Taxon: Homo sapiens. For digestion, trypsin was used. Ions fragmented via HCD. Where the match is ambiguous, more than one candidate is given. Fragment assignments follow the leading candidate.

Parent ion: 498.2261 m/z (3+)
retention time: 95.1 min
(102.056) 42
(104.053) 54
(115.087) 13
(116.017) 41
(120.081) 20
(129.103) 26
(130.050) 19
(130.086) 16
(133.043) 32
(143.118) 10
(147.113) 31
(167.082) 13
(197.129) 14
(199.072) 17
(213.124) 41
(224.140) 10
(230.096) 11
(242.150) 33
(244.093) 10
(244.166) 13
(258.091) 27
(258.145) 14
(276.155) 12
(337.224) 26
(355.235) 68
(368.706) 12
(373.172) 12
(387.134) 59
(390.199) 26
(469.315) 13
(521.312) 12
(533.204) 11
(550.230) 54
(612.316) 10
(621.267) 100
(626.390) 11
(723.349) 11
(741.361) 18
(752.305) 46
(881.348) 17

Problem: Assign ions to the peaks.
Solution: 147.113: y1 +K; 276.155: y2 +E; 390.199: y3 +N; 550.230: y4 +C(cam); 621.267: y5 +A; 752.305: y6 +M; 881.348: y7 +E; 242.150: b2 +QL; 355.235: b3 +L; 612.316: b5 +PC(cam); 741.361: b6 +E; 129.103: y1-H2O; 130.086: y1-NH3; 258.145: y2-H2O; 373.172: y3-NH3; 533.204: y4-NH3; 224.140: b2-H2O; 337.224: b3-H2O; 723.349: b6-H2O; 230.096: int. PC(cam)-CO; 244.093: int. NE; 258.091: int. PC(cam); 387.134: int. PC(cam)E; 102.056: immonium E; 104.053: immonium M; 133.043: immonium C(cam)

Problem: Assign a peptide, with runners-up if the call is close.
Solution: QLLPC(cam)EMAC(cam)NEK (prob. 99%)

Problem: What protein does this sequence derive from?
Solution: N-acetylneuraminate-9-phosphate synthase (NANS, Q9NR45), residues 279 to 290.

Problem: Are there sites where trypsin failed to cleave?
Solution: No missed sites.